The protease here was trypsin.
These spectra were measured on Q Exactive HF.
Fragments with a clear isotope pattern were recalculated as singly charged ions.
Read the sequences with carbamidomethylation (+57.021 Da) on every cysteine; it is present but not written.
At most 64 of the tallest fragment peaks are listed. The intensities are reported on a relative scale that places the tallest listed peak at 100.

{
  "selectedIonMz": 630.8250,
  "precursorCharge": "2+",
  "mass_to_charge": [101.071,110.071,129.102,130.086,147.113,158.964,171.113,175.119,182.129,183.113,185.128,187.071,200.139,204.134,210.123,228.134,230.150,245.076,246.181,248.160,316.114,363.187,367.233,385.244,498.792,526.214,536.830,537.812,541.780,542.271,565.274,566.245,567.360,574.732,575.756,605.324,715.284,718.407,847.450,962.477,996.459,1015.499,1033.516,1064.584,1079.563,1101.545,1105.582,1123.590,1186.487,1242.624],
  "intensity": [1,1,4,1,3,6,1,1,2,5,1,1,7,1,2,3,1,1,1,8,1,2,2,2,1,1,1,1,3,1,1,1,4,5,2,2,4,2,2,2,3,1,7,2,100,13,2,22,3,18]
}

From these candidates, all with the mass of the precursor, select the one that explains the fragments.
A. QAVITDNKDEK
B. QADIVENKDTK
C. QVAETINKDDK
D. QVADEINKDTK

Candidate D, QVADEINKDTK.

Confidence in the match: confident, 99%
Assigned peaks:
m/z 248.160: y2
m/z 200.139: a2
m/z 1033.516: y9
m/z 129.102: y1-H2O
m/z 996.459: b9-NH3
m/z 228.134: b2
m/z 147.113: y1
m/z 847.450: y7
m/z 962.477: y8
m/z 605.324: y5
m/z 718.407: y6
m/z 363.187: y3
m/z 210.123: b2-H2O
m/z 101.071: a1
m/z 230.150: y2-H2O
m/z 1015.499: y9-H2O
m/z 130.086: y1-NH3
m/z 526.214: b5-NH3